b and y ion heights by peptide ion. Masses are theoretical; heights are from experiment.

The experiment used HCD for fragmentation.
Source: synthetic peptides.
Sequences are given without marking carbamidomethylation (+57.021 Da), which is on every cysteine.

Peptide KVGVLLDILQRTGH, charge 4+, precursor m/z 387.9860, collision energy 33
BEGIN PEAKS
- 156.08 (96) (y1)
- 213.10 (17) (y2)
- 228.17 (6) (b2)
- 285.19 (12) (b3)
- 299.66 (14) (y5(2+))
- 314.15 (13) (y3)
- 356.20 (100) (y6(2+))
- 384.26 (88) (b4)
- 412.74 (36) (y7(2+))
- 470.25 (84) (y4)
- 497.34 (76) (b5)
- 526.80 (12) (y9(2+))
- 598.31 (78) (y5)
- 610.43 (2) (b6)
- 711.39 (88) (y6)
- 725.46 (4) (b7)
- 824.47 (8) (y7)
- 939.50 (8) (y8)
END PEAKS

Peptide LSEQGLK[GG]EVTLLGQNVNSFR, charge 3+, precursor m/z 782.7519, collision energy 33
BEGIN PEAKS
- 175.12 (9) (y1)
- 201.12 (10) (b2)
- 322.19 (3) (y2)
- 330.17 (2) (b3)
- 409.22 (7) (y3)
- 458.22 (3) (b4)
- 515.25 (5) (b5)
- 523.26 (15) (y4)
- 600.32 (4) (b10(2+))
- 622.33 (13) (y5)
- 628.33 (4) (b6)
- 656.86 (2) (b11(2+))
- 736.37 (24) (y6)
- 864.43 (19) (y7)
- 870.47 (6) (b7)
- 921.45 (100) (y8)
- 999.51 (6) (b8)
- 1034.54 (40) (y9)
- 1098.58 (4) (b9)
- 1147.62 (9) (y10)
- 1199.63 (5) (b10)
- 1248.67 (13) (y11)
- 1312.71 (3) (b11)
- 1347.74 (4) (y12)
- 1476.78 (2) (y13)
END PEAKS

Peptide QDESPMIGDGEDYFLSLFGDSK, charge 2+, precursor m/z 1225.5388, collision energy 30
BEGIN PEAKS
- 234.14 (42) (y2)
- 244.09 (29) (b2)
- 349.17 (9) (y3)
- 373.14 (51) (b3)
- 406.19 (78) (y4)
- 460.17 (29) (b4)
- 553.26 (96) (y5)
- 666.35 (46) (y6)
- 688.26 (14) (b6)
- 753.38 (100) (y7)
- 801.34 (39) (b7)
- 866.46 (54) (y8)
- 995.96 (27) (y18(2+))
- 1013.53 (34) (y9)
- 1176.59 (34) (y10)
- 1477.68 (27) (y13)
- 1649.73 (66) (y15)
- 1762.82 (11) (y16)
END PEAKS

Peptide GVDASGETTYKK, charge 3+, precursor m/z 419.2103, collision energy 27
BEGIN PEAKS
- 147.11 (16) (y1)
- 157.10 (38) (b2)
- 272.12 (9) (b3)
- 275.21 (9) (y2)
- 413.72 (11) (y7(2+))
- 438.27 (7) (y3)
- 457.23 (64) (y8(2+))
- 492.75 (35) (y9(2+))
- 539.32 (8) (y4)
- 550.27 (100) (y10(2+))
- 555.26 (1) (b11(2+))
- 640.37 (21) (y5)
- 769.41 (10) (y6)
- 826.43 (32) (y7)
- 913.46 (43) (y8)
END PEAKS

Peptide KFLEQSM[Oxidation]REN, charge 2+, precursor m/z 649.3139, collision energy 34
BEGIN PEAKS
- 133.06 (11) (y1)
- 276.17 (70) (b2)
- 389.25 (52) (b3)
- 418.20 (19) (y3)
- 518.30 (22) (b4)
- 518.77 (7) (b8(2+))
- 565.24 (11) (y4)
- 583.29 (22) (b9(2+))
- 585.27 (4) (y9(2+))
- 646.36 (11) (b5)
- 652.27 (56) (y5)
- 733.39 (4) (b6)
- 780.33 (63) (y6)
- 909.37 (81) (y7)
- 1022.46 (100) (y8)
- 1169.53 (59) (y9)
END PEAKS

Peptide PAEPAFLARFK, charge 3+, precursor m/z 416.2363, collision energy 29
BEGIN PEAKS
- 147.11 (3) (y1)
- 169.10 (48) (b2)
- 261.16 (4) (y4(2+))
- 294.18 (3) (y2)
- 298.14 (55) (b3)
- 317.71 (18) (y5(2+))
- 391.24 (10) (y6(2+))
- 395.19 (19) (b4)
- 426.76 (3) (y7(2+))
- 450.28 (8) (y3)
- 466.23 (44) (b5)
- 475.28 (66) (y8(2+))
- 521.32 (100) (y4)
- 539.81 (2) (y9(2+))
- 575.32 (8) (y10(2+))
- 613.30 (24) (b6)
- 634.40 (80) (y5)
- 781.47 (41) (y6)
- 852.51 (19) (y7)
- 949.56 (16) (y8)
END PEAKS

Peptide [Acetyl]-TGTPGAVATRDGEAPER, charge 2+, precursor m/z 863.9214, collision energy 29
BEGIN PEAKS
- 175.12 (31) (y1)
- 302.13 (10) (b3)
- 401.21 (9) (y3)
- 472.25 (46) (y4)
- 527.25 (5) (b6)
- 636.32 (8) (y12(2+))
- 658.32 (100) (y6)
- 713.36 (9) (y14(2+))
- 773.34 (14) (y7)
- 954.50 (10) (b10)
- 1069.53 (71) (b11)
- 1255.59 (18) (b13)
- 1326.63 (9) (b14)
- 1552.72 (8) (b16)
END PEAKS

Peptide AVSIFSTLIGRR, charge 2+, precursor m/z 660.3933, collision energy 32
BEGIN PEAKS
- 171.11 (66) (b2)
- 175.12 (95) (y1)
- 258.14 (89) (b3)
- 331.22 (3) (y2)
- 358.23 (5) (y6(2+))
- 388.24 (16) (y3)
- 401.75 (11) (y7(2+))
- 475.28 (26) (y8(2+))
- 501.33 (14) (y4)
- 518.30 (7) (b5)
- 531.82 (31) (y9(2+))
- 575.34 (100) (y10(2+))
- 605.33 (2) (b6)
- 614.41 (13) (y5)
- 624.87 (20) (y11(2+))
- 715.46 (16) (y6)
- 802.49 (36) (y7)
- 819.46 (3) (b8)
- 932.55 (76) (b9)
- 949.56 (46) (y8)
- 1062.64 (5) (y9)
- 1145.67 (28) (b11)
- 1149.67 (17) (y10)
END PEAKS